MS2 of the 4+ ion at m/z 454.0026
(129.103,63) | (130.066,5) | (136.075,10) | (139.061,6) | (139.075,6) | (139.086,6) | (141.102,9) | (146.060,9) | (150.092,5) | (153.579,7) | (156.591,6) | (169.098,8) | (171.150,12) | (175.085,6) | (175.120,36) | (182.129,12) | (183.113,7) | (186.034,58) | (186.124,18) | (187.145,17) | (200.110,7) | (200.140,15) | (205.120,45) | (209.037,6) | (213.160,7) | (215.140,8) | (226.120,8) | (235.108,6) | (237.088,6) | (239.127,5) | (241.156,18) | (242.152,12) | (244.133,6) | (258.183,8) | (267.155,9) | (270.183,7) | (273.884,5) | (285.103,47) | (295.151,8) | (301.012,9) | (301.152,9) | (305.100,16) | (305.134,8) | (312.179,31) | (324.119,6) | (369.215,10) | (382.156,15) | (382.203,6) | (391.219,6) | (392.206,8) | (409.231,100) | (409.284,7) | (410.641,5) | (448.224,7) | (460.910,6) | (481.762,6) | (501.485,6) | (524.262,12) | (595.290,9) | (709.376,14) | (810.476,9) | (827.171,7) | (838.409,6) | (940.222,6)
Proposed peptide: [Formyl]-VIQVVKDFFGKDPHR (confidence 85%)
Modifications: formylation on the N-terminus
Share of listed intensity explained: 38%
Bonds covered: 8 of 14
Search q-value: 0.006
Species: Nitrospira moscoviensis
Order not shown by the fragments: V1-I2, V4-D7, G10-K11
Annotation:
(129.103,63) = unassigned | (130.066,5) = unassigned | (136.075,10) = unassigned | (139.061,6) = unassigned | (139.075,6) = unassigned | (139.086,6) = unassigned | (141.102,9) = unassigned | (146.060,9) = unassigned | (150.092,5) = unassigned | (153.579,7) = unassigned | (156.591,6) = y2++ | (169.098,8) = unassigned | (171.150,12) = unassigned | (175.085,6) = unassigned | (175.120,36) = y1+ | (182.129,12) = unassigned | (183.113,7) = unassigned | (186.034,58) = unassigned | (186.124,18) = unassigned | (187.145,17) = unassigned | (200.110,7) = unassigned | (200.140,15) = unassigned | (205.120,45) = y3++ | (209.037,6) = unassigned | (213.160,7) = a2+ | (215.140,8) = unassigned | (226.120,8) = unassigned | (235.108,6) = unassigned | (237.088,6) = unassigned | (239.127,5) = unassigned | (241.156,18) = b2+ | (242.152,12) = unassigned | (244.133,6) = unassigned | (258.183,8) = unassigned | (267.155,9) = unassigned | (270.183,7) = unassigned | (273.884,5) = unassigned | (285.103,47) = unassigned | (295.151,8) = y2-NH3+ | (301.012,9) = unassigned | (301.152,9) = internal GKD | (305.100,16) = unassigned | (305.134,8) = unassigned | (312.179,31) = y2+ | (324.119,6) = unassigned | (369.215,10) = b3+ | (382.156,15) = unassigned | (382.203,6) = unassigned | (391.219,6) = y3-H2O+ | (392.206,8) = y3-NH3+ | (409.231,100) = y3+ | (409.284,7) = unassigned | (410.641,5) = unassigned | (448.224,7) = internal FGKD | (460.910,6) = unassigned | (481.762,6) = unassigned | (501.485,6) = unassigned | (524.262,12) = y4+ | (595.290,9) = unassigned | (709.376,14) = y6+ | (810.476,9) = b7+ | (827.171,7) = unassigned | (838.409,6) = unassigned | (940.222,6) = unassigned

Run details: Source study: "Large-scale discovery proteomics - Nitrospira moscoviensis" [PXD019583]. The sample analysed here came from Nitrospira moscoviensis. Sample details: strain: M-1; genome: NZ_CP011801.1; material: cells; medium: NOB mineral salts medium with nitrite; setting: membrane bioreactor, steady state; extract: membrane protein fraction (DDM solubilised). Proteins were digested with trypsin. Instrument | Q Exactive.